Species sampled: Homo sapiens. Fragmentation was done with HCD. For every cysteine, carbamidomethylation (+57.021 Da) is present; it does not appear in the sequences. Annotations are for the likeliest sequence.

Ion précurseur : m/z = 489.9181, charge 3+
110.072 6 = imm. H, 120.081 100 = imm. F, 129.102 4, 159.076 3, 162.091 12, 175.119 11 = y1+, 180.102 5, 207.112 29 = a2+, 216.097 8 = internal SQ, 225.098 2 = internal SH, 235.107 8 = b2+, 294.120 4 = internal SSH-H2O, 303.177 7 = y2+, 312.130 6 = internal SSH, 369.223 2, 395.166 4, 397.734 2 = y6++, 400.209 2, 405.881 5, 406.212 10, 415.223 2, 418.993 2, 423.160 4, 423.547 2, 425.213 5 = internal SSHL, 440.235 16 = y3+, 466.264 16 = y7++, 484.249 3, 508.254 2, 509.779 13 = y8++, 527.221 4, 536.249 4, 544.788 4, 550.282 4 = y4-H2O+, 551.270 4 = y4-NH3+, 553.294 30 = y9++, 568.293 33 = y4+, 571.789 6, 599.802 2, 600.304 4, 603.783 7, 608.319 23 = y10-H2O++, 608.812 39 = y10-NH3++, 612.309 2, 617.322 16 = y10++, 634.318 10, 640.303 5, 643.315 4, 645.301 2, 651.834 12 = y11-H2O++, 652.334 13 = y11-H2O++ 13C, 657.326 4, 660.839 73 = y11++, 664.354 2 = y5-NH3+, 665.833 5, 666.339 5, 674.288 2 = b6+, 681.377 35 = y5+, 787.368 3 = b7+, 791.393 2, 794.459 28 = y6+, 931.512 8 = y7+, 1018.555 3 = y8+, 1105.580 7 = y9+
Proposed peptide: FSQSSHLIQHQR
Confidence: 0.99
Bond coverage: 11 of 11
Neutral mass: 1466.732 Da
Order not fixed by the main ion series: none